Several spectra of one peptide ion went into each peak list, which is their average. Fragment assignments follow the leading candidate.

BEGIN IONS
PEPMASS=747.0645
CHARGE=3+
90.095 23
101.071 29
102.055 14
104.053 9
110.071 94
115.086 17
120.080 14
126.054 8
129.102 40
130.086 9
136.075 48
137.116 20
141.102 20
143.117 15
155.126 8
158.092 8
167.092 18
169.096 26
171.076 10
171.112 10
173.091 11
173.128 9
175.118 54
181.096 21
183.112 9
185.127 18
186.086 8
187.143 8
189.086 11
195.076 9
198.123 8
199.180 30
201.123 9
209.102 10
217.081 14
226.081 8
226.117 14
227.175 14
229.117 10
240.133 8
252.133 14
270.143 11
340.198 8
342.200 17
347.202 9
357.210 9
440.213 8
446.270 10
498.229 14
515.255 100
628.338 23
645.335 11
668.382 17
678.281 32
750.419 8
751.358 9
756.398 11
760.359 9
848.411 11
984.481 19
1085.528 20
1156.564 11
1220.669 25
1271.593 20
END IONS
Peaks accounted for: [(175.118, "y1"), (515.255, "y4"), (628.338, "y5"), (756.398, "y6"), (984.481, "y8"), (1085.528, "y9"), (1156.564, "y10"), (1271.593, "y11"), (158.092, "y1-NH3"), (498.229, "y4-NH3"), (240.133, "b2-H2O"), (342.200, "internal-ILD"), (101.071, "Q immonium"), (102.055, "E immonium")]
Putative peptide: KENTLRILDATNNQLPQDR
Match confidence: strong
Modifications: none
Formula: C93H159N31O33
Intensity explained: 30%
Bonds covered: 8 of 18
Taxon: Escherichia coli

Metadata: The origin of the sample is Escherichia coli. How were the ions fragmented? By HCD.